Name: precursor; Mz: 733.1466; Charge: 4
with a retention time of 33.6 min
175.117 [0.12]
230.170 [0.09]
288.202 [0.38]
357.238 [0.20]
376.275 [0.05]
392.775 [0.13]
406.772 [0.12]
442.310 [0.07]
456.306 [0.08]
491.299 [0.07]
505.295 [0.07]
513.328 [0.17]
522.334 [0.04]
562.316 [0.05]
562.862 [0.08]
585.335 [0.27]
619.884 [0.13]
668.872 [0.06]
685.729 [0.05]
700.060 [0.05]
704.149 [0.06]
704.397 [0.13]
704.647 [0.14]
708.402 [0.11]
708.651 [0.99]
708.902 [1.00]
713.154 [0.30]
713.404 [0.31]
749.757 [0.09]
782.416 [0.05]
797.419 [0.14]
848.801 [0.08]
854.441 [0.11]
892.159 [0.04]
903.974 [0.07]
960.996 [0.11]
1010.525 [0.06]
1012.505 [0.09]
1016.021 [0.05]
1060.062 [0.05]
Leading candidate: (tmt)-K(tmt)GS(ph)VVNVNPTNIRPQSDAPEIR (good)
PTMs: a TMT 6/10/11-plex tag on the N-terminus, a TMT 6/10/11-plex tag on K1 and phosphorylation on S3
Chemical formula: C117[13C]8H212N35[15N]2O41P
Calculated monoisotopic mass: 2928.5588 Da
Bonds covered: 10 of 21
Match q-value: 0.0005
Species: Danio rerio
Measured neutral mass: 2928.557 Da
Stretches of unproven order: K1-S3, P9-R13, P14-D17, A18-E20
Annotation: 708.90: precursor-H3PO4++++ isotope | 708.65: precursor-H3PO4++++ | 288.20: y2 | 585.34: y5 | 357.24: b3-H3PO4++ | 513.33: b6-H3PO4++ | 797.42: y14++ | 619.88: b8-H3PO4++ | 406.77: b4-H3PO4++ | 175.12: y1 | 961.00: y17++ | 854.44: y15++ | 230.17: tag ion | 1012.51: y9 | 456.31: b5-H3PO4++ | 562.86: b7-H3PO4++ | 505.30: b5++ | 903.97: y16++ | 668.87: b8++ | 1010.53: y18++ | 562.32: b6++ | 782.42: b17+++ | 1060.06: y19++

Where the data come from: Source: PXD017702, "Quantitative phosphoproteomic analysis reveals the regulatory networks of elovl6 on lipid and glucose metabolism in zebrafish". Source species: Danio rerio. Recorded for this sample: material: liver; extract: IMAC phosphopeptide enrichment; tmt mix: wild type and elovl6 knockout livers. Protease: trypsin. Mass spectrometer: Q Exactive Plus. Fragmentation method: HCD.